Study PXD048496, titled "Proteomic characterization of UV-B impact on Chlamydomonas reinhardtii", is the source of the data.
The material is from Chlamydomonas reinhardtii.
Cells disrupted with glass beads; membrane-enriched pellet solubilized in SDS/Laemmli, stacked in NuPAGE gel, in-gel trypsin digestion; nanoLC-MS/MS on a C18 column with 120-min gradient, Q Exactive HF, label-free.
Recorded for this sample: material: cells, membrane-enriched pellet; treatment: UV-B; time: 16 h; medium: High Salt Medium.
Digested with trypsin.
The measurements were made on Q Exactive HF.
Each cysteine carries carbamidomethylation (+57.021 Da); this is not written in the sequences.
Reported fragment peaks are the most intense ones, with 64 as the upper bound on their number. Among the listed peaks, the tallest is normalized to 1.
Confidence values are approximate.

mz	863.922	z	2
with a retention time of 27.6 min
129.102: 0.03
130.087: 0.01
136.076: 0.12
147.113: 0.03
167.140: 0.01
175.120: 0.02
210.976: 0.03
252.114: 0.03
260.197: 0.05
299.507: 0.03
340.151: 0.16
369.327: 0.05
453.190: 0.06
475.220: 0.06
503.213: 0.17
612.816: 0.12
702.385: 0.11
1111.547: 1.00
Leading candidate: (pyro)-QVEYISANHNAEQLK
Est. probability: 90%
Elemental formula: C75H115N21O26
Calculated monoisotopic mass: 1725.8322 Da
Explained intensity: 89%
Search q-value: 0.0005
Protein: PH domain-containing protein (CHLRE_16g653700v5, A0A2K3CT15)
Position in protein: 723-737
Protein's organism: Chlamydomonas reinhardtii
Identified fragments:
ion	m/z
y(1)	147.113
y(2)	260.197
y(6)	702.385
y(10)	1111.547
y(11)^2+	612.816
b(3)	340.151
b(4)	503.213
y(1)-18	129.102
y(1)-17	130.087
a(4)	475.220
imm. Y	136.076